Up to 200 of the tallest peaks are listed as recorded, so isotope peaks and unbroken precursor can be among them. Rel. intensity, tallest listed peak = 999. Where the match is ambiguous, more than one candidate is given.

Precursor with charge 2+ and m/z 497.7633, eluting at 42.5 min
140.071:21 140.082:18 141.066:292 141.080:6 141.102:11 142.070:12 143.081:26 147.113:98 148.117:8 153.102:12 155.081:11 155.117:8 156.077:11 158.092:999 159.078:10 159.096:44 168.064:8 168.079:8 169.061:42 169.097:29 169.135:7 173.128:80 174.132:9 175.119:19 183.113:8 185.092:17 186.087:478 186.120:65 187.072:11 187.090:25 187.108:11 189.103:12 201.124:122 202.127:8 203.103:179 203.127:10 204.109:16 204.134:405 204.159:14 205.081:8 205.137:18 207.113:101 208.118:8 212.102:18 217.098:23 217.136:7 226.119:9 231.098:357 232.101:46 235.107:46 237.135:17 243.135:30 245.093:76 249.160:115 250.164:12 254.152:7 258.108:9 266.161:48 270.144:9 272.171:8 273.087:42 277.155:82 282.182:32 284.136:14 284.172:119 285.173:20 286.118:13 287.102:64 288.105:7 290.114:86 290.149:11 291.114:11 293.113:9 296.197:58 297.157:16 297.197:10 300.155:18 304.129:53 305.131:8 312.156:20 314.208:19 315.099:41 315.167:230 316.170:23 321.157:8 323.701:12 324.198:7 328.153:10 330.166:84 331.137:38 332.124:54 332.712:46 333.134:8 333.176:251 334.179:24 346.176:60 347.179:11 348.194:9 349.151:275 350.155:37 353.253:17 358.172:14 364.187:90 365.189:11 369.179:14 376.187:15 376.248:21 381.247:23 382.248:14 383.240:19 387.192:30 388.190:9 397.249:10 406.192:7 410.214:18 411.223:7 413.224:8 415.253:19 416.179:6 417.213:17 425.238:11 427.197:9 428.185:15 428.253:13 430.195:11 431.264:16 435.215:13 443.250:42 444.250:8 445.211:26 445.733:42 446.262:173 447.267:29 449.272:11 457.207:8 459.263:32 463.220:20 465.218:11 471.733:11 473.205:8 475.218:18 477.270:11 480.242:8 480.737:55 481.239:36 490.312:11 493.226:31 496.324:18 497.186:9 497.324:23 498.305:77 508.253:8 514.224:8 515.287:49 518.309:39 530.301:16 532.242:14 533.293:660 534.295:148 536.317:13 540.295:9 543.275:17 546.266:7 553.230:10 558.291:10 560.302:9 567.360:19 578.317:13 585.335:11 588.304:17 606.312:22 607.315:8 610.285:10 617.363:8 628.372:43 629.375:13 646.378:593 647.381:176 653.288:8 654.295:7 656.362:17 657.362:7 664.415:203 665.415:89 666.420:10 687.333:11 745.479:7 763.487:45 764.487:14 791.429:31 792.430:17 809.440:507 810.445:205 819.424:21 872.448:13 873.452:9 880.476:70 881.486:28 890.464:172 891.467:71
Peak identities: 147.11: y1 +K, 204.13: y2 +G, 333.18: y3 +E, 446.26: y4 +L, 533.29: y5 +S, 646.38: y6 +L, 809.44: y7 +Y, 880.48: y8 +A, 186.09: b2 +NA, 349.15: b3 +Y, 187.11: y2-NH3, 315.17: y3-H2O, 428.25: y4-H2O, 515.29: y5-H2O, 628.37: y6-H2O, 791.43: y7-H2O, 168.08: b2-H2O, 169.06: b2-NH3, 331.14: b3-H2O, 332.12: b3-NH3, 445.21: b4-NH3, 532.24: b5-NH3, 158.09: a2, 321.16: a3, 159.08: internal-EG-CO, 173.13: internal-LS-CO, 183.11: internal-LS-H2O, 187.07: internal-EG, 201.12: internal-LS, 207.11: internal-AY-CO, 235.11: internal-AY, 243.14: internal-LE, 249.16: internal-YL-CO, 277.16: internal-YL, 296.20: internal-LSL-H2O, 300.16: internal-LEG, 312.16: internal-SLE-H2O, 314.21: internal-LSL, 330.17: internal-SLE, 346.18: internal-YLS-H2O, 348.19: internal-AYL, 364.19: internal-YLS, 443.25: internal-LSLE, 477.27: internal-YLSL, 148.12: y1 isotope, 159.10: a2 isotope, 174.13: internal-LS-CO isotope, 187.09: b2 isotope, 202.13: internal-LS isotope, 205.14: y2 isotope, 208.12: internal-AY-CO isotope, 250.16: internal-YL-CO isotope, 297.20: internal-LSL-H2O isotope, 316.17: y3-H2O isotope, 334.18: y3 isotope, 347.18: internal-YLS-H2O isotope, 350.16: b3 isotope, 365.19: internal-YLS isotope, 444.25: internal-LSLE isotope, 447.27: y4 isotope, 534.30: y5 isotope, 629.38: y6-H2O isotope, 647.38: y6 isotope, 792.43: y7-H2O isotope, 810.45: y7 isotope, 881.49: y8 isotope
Peptide: NAYLSLEGK
Match confidence: 99%
Formula: C44H71N11O15; Calculated mass: 993.5131 Da; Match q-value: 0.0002; Species: Mus musculus; Order not shown by the fragments: none

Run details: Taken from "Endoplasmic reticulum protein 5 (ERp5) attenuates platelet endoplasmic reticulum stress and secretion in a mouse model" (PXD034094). Origin (species): Mus musculus. Sample details: genotype: wild type; material: platelet releasate; treatment: thrombin 0.5 U/ml; time: 5 min; sex: male. Proteins were proteolysed with trypsin. Setup: Q Exactive HF, HCD.